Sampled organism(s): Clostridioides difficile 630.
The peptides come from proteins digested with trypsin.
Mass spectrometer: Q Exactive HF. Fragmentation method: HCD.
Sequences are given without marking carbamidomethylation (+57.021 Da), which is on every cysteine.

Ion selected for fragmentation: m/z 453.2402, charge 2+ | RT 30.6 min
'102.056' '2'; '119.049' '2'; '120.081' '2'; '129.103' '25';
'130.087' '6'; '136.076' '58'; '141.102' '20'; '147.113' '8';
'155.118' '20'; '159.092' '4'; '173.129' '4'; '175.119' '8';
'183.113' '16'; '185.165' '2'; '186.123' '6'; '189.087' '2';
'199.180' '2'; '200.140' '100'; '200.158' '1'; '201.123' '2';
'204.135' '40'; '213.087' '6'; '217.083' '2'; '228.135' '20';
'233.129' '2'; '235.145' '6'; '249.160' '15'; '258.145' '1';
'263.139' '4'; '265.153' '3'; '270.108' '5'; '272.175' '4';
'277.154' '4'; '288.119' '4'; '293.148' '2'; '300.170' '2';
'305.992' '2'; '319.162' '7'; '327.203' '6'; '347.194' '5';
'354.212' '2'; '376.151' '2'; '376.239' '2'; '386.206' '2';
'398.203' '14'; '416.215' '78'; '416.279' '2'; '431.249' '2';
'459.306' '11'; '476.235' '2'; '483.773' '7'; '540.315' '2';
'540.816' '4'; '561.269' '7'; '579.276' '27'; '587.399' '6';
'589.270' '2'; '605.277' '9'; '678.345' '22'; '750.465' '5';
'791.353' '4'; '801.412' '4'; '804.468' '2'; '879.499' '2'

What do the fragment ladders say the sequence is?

Precursor: m/z 453.2402; charge: 2+; neutral mass: 904.466 Da.

Start at 19.018 (water plus a proton) and follow the y series from the C-terminus:
y1 147.113: +128.095 = K
y2 204.135: +57.022 = G
y3 319.162: +115.027 = D
y4 416.215: +97.053 = P
y5 579.276: +163.061 = Y
y6 678.345: +99.069 = V
Step from the last y ion to MH+: 227.13 = tentatively A + R, or L/I + N, or Q + V, order unknown

We read the b series from the N-terminus, starting from a proton (1.007):
b2 228.135: +227.128 = tentatively A + R, or L/I + N, or Q + V, order unknown
b3 327.203: +99.068 = V

Together the steps give {227.128}VYPDGK, with each open stretch written as its mass.

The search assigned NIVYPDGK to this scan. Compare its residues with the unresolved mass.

Gap 227.128 -> NI (227.127)
Whole peptide: calculated 904.465 Da, measured 904.466.

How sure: confident
Explained peaks:
| m/z | ion |
|---|---|
| 129.10 | y1-H2O |
| 130.09 | y1-NH3 |
| 136.08 | imm. Y |
| 147.11 | y1 |
| 186.12 | y2-H2O |
| 200.14 | a2 |
| 204.14 | y2 |
| 213.09 | int. PD |
| 228.14 | b2 |
| 235.15 | int. VY-CO |
| 263.14 | int. VY |
| 270.11 | int. PDG |
| 319.16 | y3 |
| 327.20 | b3 |
| 376.15 | int. YPD |
| 398.20 | y4-H2O |
| 416.22 | y4 |
| 561.27 | y5-H2O |
| 579.28 | y5 |
| 678.35 | y6 |